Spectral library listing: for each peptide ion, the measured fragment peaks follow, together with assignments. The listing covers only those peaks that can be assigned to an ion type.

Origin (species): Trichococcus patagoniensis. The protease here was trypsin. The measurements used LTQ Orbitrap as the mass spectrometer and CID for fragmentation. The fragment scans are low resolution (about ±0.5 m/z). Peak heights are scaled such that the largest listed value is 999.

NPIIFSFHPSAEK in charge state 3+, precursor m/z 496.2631
276.2 52 y2
308.2 183 b3-NH3
325.2 229 b3
438.3 67 b4
458.3 501 y12³⁺
479.0 298 b8²⁺
525.2 455 y9²⁺
531.2 152 y5
581.7 999 y10²⁺
Confidence: firm

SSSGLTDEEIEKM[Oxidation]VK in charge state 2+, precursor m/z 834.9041
521.2 448 y4
522.3 198 y4 M+1
630.1 194 b7-H2O
648.2 250 b7
650.2 319 y5
704.3 223 y12²⁺
747.7 781 y13²⁺
763.2 394 y6
764.4 199 y6 M+1
825.7 657 precursor-H2O²⁺
892.4 462 y7
893.5 209 y7 M+1
1021.3 829 y8
1022.3 661 y8 M+1
1136.4 611 y9
1137.6 330 y9 M+1
1148.2 259 b11
1149.2 217 b11 M+1
1237.4 999 y10
1238.4 619 y10 M+1
Confidence: firm

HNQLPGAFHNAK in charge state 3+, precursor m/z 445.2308
129.1 51 y1-H2O
252.0 116 b2
308.6 128 y5²⁺
332.2 58 y3
344.0 84 y6²⁺
362.2 171 b3-H2O
380.2 506 b3
421.2 999 y8²⁺
469.3 120 y4
477.8 136 y9²⁺
493.2 820 b4
594.2 190 b11²⁺
598.9 213 y11²⁺
616.3 382 y5
647.2 207 b6
687.3 89 y6
718.1 206 b7
744.3 283 y7
841.4 447 y8
Confidence: firm

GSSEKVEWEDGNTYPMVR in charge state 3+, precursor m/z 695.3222
502.4 894 y4
516.8 136 b9²⁺
574.3 253 b10²⁺
588.5 134 b6
602.9 131 b11²⁺
659.5 645 b12²⁺
665.2 785 y5
710.2 540 b13²⁺
717.3 158 b7
749.0 126 y12²⁺
766.3 184 y6
782.9 999 b14-H2O²⁺
791.8 998 b14²⁺
903.4 125 b8
1032.5 289 b9
Confidence: firm

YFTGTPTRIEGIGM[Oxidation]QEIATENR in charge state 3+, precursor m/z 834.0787
271.2 37 y2-H2O
311.0 68 b2
519.3 84 y4
552.2 80 b5-H2O
582.8 43 y10²⁺
590.3 134 y5
667.5 86 b6
730.7 291 y20³⁺
899.4 264 b16²⁺
957.1 63 y17-H2O²⁺
966.4 676 y17²⁺
1045.2 100 y19²⁺
1095.8 999 y20²⁺
1106.7 60 b20²⁺
1164.4 87 y10
1166.4 38 b10
Confidence: firm